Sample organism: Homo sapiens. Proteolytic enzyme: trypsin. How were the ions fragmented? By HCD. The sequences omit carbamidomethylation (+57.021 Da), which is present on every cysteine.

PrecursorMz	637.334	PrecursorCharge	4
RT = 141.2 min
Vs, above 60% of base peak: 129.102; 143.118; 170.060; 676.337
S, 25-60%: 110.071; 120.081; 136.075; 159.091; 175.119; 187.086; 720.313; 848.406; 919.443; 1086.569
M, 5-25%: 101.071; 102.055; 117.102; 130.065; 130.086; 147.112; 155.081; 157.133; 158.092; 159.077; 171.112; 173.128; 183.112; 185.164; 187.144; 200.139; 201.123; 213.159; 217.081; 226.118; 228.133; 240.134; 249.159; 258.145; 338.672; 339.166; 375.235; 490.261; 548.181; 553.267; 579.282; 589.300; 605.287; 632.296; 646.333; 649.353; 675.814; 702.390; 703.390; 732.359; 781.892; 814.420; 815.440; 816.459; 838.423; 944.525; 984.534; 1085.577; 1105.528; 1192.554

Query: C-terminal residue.
It is arginine (R).

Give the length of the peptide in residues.
The peptide has 23 residues.

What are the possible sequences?
  GIVQSEEKLVISASWAKDDDISR, probability 99%

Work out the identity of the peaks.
{"y1": 175.12, "y3": 375.24, "y4": 490.26, "y5": 605.29, "y6": 720.31, "y7": 848.41, "y8": 919.44, "y9": 1105.53, "y9++": 553.27, "y10": 1192.55, "y11++": 632.30, "y12++": 675.81, "y13++": 732.36, "y14++": 781.89, "y15++": 838.42, "b2": 171.11, "b9": 984.53, "y1-NH3": 158.09, "a2": 143.12, "immonium Q": 101.07, "immonium E": 102.06, "immonium W": 159.09}

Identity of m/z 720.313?
m/z 720.313 represents y6, namely the last 6 residues (DDDISR), charge 1+.

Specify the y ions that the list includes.
y1, y3, y4, y5, y6, y7, y8, y9, y10, y11, y12, y13, y14 and y15.

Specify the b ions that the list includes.
b2 and b9.